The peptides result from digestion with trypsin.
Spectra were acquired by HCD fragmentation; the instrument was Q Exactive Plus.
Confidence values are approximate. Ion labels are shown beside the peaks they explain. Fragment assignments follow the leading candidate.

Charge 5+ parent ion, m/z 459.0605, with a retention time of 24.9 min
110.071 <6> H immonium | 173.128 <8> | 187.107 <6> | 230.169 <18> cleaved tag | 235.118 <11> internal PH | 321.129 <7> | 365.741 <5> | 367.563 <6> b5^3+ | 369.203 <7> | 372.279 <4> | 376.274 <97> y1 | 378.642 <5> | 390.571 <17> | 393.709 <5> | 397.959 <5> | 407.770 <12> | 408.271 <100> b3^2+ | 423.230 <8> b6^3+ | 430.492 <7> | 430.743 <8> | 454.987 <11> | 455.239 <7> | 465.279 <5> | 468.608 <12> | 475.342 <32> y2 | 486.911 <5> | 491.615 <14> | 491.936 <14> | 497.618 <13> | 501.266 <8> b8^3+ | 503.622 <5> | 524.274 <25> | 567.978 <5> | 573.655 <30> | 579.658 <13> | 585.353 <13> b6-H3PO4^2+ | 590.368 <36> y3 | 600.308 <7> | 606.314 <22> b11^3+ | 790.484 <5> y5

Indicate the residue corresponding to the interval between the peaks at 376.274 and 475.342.
It works out to 99.068, which fits valine (V) (residue mass 99.068).

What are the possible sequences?
* [+229.1629]-IK[+229.1629]DERS[+79.9663]PHSLDVK[+229.1629] (confidence 0.99)